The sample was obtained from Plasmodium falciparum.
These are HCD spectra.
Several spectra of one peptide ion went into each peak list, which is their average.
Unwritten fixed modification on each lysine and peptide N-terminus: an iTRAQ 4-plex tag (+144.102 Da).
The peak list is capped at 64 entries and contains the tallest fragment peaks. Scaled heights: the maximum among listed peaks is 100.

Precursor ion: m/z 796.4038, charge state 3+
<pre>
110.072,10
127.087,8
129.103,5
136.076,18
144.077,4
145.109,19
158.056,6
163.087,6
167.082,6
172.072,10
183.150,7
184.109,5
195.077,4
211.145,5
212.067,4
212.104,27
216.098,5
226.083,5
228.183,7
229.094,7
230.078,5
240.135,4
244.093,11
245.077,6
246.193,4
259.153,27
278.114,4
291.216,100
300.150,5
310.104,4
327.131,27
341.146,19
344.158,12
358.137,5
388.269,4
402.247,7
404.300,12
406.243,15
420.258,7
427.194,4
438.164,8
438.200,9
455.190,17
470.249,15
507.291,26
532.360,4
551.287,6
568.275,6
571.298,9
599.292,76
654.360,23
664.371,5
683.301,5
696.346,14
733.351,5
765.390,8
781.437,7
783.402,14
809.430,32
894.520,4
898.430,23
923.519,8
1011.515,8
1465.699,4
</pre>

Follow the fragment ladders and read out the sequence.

The precursor m/z of 796.4038 at charge 3+ translates to a neutral mass of 2386.190 Da.

From a start of water plus a proton (19.018), the y ions read from the C-terminal end:
y1 291.216: +272.198 = K(+144.10)
y2 406.243: +115.027 = D
y3 507.291: +101.048 = T
y4 654.360: +147.069 = F
y5 783.402: +129.042 = E
y6 898.430: +115.028 = D
y7 1011.515: +113.085 = L/I
y 1465.699: +454.184 = a gap of unknown composition
The gap from the last y ion to the whole peptide (MH+) is 921.50, which corresponds to a gap of unknown composition

b ladder, starting at 1.007 for a proton, read from the N-terminus:
b1 259.153: +258.146 = N with the terminal +144.10
b3 470.249: +211.096 = a gap that fits N + P (order open)
b4 599.292: +129.043 = E
b5 696.346: +97.054 = P
b6 809.430: +113.084 = L/I

Given the precursor mass, the b ion at 809.430 and the y ion at 1465.699 break bonds that are 113.08 apart: L/I

The steps fix N<gap 211.096>EPLL<gap 454.184>LDEFTDK, where a mass stands for residues that they leave open. L stands for leucine or isoleucine, which have the same mass.

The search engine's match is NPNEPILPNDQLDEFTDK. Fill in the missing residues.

- PN: calculated 211.096, observed 211.096
- PNDQ: calculated 454.181, observed 454.184
Its calculated mass is 2386.190 Da, and the precursor gives 2386.190.

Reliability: 99%
Fragment assignments:
291.216  y1
406.243  y2
507.291  y3
654.360  y4
783.402  y5
898.430  y6
1011.515  y7
1465.699  y11
733.351  y11²⁺
259.153  b1
470.249  b3
599.292  b4
696.346  b5
809.430  b6
765.390  y5-H2O
571.298  a4
781.437  a6
183.150  int. PI-CO
184.109  int. PN-CO
211.145  int. PI
212.104  int. PN
216.098  int. NE-CO
226.083  int. NE-H2O
230.078  int. ND
244.093  int. NE
245.077  int. DE
327.131  int. PND
341.146  int. PNE
358.137  int. NDQ
438.200  int. PNEP
455.190  int. PNDQ
551.287  int. PNEPI
568.275  int. PNDQL
664.371  int. PNEPIL
683.301  int. PNDQLD
145.109  tag ion